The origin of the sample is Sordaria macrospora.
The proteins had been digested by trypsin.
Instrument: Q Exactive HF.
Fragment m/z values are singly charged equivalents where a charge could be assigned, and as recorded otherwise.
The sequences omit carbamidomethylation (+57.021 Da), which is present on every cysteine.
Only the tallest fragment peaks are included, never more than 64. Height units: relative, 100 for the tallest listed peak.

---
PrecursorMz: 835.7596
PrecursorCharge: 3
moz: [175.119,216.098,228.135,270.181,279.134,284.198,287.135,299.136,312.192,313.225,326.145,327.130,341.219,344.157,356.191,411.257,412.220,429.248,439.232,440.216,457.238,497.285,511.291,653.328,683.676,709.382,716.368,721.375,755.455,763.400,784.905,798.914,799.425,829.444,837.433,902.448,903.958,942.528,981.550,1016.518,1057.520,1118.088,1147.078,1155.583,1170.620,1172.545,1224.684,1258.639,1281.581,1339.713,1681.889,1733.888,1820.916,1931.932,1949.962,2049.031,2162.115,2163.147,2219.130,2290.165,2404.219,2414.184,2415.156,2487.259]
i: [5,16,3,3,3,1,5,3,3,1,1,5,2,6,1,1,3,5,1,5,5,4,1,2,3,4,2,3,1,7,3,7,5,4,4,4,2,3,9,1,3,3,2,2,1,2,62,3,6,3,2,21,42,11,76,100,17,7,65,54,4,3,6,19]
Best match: TNAGLVESHAWDSRPEAWPILR (very strong, 99%)
Calculated mass: 2504.2561 Da; Explained intensity: 81%; Backbone bonds with an ion: 15 of 21; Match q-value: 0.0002; Source protein: dolichyl-phosphate-mannose--protein mannosyltransferase (SMACR_06805, A0A8S8ZM15); Protein positions: 585-606; Species: Sordaria macrospora; Stretches of unproven order: S13-R14, P15-E16, A17-L21
Peak annotations:
175.119 y1
216.098 b2
270.181 GLV internal
287.135 b3
326.145 b4-H2O
327.130 b4-NH3
341.219 AGLV internal
344.157 b4
356.191 NAGL internal
429.248 a5
439.232 b5-H2O
440.216 b5-NH3
457.238 b5
755.455 y6
763.400 y12²⁺
798.914 y13²⁺
902.448 y15-NH3²⁺
981.550 y8
1224.684 y10
1281.581 b12
1339.713 y11
1733.888 y14
1820.916 y15
1949.962 y16
2049.031 y17
2162.115 y18
2219.130 y19
2290.165 y20
2404.219 y21